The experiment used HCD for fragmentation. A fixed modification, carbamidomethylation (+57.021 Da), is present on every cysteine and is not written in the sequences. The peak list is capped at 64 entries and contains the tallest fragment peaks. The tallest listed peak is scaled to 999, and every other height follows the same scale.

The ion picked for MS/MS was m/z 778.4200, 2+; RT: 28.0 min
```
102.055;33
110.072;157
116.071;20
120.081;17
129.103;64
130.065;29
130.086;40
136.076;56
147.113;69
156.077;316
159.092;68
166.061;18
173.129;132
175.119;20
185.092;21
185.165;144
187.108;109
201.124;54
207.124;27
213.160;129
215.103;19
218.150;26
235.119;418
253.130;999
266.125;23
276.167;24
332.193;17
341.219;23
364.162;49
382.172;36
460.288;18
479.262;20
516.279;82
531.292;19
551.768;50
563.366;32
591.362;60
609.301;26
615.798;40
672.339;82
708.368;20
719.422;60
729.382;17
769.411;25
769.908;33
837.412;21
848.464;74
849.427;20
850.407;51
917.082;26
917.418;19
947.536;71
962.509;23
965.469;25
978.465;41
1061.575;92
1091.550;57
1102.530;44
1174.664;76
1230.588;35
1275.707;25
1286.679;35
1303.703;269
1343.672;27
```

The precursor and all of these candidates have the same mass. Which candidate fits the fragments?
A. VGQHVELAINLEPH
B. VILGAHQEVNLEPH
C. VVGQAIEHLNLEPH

The answer is B. How many b and y ions does each candidate match? 9 for A, 22 for B and 9 for C.

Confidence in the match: 99%
Matched peaks:
  156.077 y1+
  253.130 y2+
  382.172 y3+
  609.301 y5+
  708.368 y6+
  837.412 y7+
  965.469 y8+
  1102.530 y9+
  551.768 y9++
  1230.588 y11+
  615.798 y11++
  1343.672 y12+
  672.339 y12++
  213.160 b2+
  591.362 b6+
  719.422 b7+
  848.464 b8+
  947.536 b9+
  1061.575 b10+
  531.292 b10++
  1174.664 b11+
  1303.703 b12+
  235.119 y2-H2O+
  364.162 y3-H2O+
  1286.679 b12-NH3+
  185.165 a2+
  563.366 a6+
  1275.707 a12+
  769.411 precursor-H2O++
  769.908 precursor-NH3++
  266.125 internal HQ
  102.055 immonium E
  110.072 immonium H